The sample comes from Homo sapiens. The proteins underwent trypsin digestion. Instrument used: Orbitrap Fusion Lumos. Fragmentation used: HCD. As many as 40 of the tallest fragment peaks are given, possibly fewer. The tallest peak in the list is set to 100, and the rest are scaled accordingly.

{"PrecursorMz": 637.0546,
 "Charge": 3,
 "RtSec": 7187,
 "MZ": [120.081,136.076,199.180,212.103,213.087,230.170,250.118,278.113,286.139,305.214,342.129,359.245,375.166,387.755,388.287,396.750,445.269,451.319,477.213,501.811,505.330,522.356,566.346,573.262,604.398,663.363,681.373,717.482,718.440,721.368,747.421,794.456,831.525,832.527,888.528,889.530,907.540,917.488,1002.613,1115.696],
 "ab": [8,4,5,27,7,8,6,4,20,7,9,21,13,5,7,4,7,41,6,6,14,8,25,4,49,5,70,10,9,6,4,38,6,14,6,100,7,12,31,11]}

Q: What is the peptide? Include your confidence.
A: (tmtpro)-TVVLGDLLIDDK(tmtpro) (prob. 0.99)

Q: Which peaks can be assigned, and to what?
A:
451.32 y1
566.35 y2
681.37 y3
794.46 y4
907.54 y5
505.33 b2
604.40 b3
717.48 b4
889.53 b6
1002.61 b7
1115.70 b8
663.36 y3-H2O
445.27 y5-H2O^2+
501.81 y6-H2O^2+
286.14 LGD internal
305.21 tag ion

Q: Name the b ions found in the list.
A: b2, b3, b4, b6, b7 and b8.